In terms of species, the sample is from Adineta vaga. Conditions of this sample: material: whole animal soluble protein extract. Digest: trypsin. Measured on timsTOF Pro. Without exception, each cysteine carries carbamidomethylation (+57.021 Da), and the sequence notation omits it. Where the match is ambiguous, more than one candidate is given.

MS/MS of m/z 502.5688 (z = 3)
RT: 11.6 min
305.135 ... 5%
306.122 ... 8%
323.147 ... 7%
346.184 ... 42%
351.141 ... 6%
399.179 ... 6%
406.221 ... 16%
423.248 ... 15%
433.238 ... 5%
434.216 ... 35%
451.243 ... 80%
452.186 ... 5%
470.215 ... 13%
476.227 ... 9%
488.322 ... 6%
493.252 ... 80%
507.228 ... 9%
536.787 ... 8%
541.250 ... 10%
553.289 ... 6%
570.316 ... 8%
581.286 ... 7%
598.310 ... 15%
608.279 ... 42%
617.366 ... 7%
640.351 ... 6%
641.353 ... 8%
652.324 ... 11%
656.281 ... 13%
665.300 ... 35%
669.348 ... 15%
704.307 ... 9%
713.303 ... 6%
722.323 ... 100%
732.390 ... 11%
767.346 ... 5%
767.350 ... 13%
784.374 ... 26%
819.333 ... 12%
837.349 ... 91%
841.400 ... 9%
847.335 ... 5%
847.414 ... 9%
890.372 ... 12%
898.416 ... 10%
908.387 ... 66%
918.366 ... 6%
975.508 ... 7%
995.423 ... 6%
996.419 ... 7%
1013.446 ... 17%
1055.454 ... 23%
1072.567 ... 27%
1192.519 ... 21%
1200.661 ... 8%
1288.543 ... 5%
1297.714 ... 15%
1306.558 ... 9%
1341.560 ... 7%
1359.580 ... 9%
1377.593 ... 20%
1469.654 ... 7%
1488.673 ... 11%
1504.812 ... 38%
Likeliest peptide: KANHFADGGDFGNR (very high)
Mods: none; Calculated monoisotopic mass: 1504.6807 Da; Intensity explained: 76%; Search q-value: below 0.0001; Observed mass: 1504.685 Da
Ion assignments:
* 323.147 = ANH internal
* 346.184 = y3
* 399.179 = NHF internal
* 423.248 = a4
* 434.216 = b4-NH3
* 451.243 = b4
* 470.215 = ANHF internal
* 476.227 = y4-NH3
* 493.252 = y4
* 507.228 = b10++
* 570.316 = a5
* 581.286 = b5-NH3
* 598.310 = b5
* 608.279 = y5
* 641.353 = a6
* 652.324 = b6-NH3
* 665.300 = y6
* 669.348 = b6
* 704.307 = y7-H2O
* 722.323 = y7
* 767.346 = b7-NH3
* 784.374 = b7
* 819.333 = y8-H2O
* 837.349 = y8
* 841.400 = b8
* 890.372 = y9-H2O
* 898.416 = b9
* 908.387 = y9
* 996.419 = b10-NH3
* 1013.446 = b10
* 1055.454 = y10
* 1192.519 = y11
* 1288.543 = y12-H2O
* 1306.558 = y12
* 1359.580 = y13-H2O
* 1377.593 = y13